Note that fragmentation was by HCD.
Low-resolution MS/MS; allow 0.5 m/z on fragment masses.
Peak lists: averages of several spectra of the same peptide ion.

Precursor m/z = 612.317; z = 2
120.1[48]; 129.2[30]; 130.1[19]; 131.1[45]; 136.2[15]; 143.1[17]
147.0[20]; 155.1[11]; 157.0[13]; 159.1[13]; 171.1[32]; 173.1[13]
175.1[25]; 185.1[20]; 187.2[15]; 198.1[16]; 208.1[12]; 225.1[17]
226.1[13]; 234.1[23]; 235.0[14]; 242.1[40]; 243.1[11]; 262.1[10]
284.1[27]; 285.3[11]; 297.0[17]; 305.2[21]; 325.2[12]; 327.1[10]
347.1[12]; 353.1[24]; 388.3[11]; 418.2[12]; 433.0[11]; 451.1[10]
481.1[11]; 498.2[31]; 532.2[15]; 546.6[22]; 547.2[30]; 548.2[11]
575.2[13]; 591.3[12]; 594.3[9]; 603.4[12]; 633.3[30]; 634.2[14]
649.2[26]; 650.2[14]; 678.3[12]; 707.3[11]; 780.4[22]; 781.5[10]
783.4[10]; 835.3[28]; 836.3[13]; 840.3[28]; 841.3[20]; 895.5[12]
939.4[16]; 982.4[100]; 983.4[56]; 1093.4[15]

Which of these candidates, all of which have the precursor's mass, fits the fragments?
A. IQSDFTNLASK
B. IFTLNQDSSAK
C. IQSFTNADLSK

A

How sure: 0.99
Peak identities:
- 147.0: y(1)
- 234.1: y(2)
- 305.2: y(3)
- 418.2: y(4)
- 532.2: y(5)
- 633.3: y(6)
- 780.4: y(7)
- 895.5: y(8)
- 982.4: y(9)
- 242.1: b(2)
- 591.3: b(5)
- 129.2: y(1)-H2O
- 225.1: b(2)-NH3
- 603.4: parent-H2O++
- 120.1: imm F
- 634.2: y(6) isotope
- 781.5: y(7) isotope
- 983.4: y(9) isotope